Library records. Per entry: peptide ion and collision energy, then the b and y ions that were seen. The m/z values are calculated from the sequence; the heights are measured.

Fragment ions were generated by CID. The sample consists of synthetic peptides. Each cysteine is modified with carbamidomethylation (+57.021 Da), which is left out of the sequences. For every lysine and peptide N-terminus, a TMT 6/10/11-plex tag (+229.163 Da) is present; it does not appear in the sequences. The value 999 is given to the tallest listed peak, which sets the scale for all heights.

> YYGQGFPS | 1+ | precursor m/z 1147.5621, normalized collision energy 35
350.171	20	y3
393.234	200	b1
407.193	30	y4
535.251	20	y5
556.297	390	b2
592.273	20	y6
613.318	300	b3
741.377	999	b4
755.336	150	y7
798.398	789	b5

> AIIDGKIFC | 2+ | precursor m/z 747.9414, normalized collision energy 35
301.207	190	b1
326.117	20	y2
414.291	250	b2
527.375	130	b3
528.845	340	b6++
585.387	559	b7++
642.402	999	b4
658.921	779	b8++
699.424	30	b5
796.459	20	y4
853.480	969	y5
968.507	220	y6
1056.682	20	b6
1081.591	250	y7
1169.766	20	b7
1194.675	140	y8

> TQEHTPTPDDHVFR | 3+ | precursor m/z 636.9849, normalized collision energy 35
322.187	20	y2
331.218	30	b1
363.193	300	b4++
394.688	10	y6++
413.716	999	b5++
421.256	20	y3
443.214	270	y7++
459.276	60	b2
462.243	50	b6++
493.738	20	y8++
512.767	130	b7++
542.265	559	y9++
558.315	470	y4
561.293	60	b8++
588.319	280	b3
592.788	460	y10++
618.807	110	b9++
661.318	30	y11++
673.342	240	y5
676.320	300	b10++
725.378	210	b4
744.849	30	b11++
788.369	60	y6
789.868	20	y13++
794.384	50	b12++
826.426	440	b5
867.918	90	b13++
885.421	320	y7
986.469	40	y8
1024.526	10	b7
1083.522	490	y9
1184.569	20	y10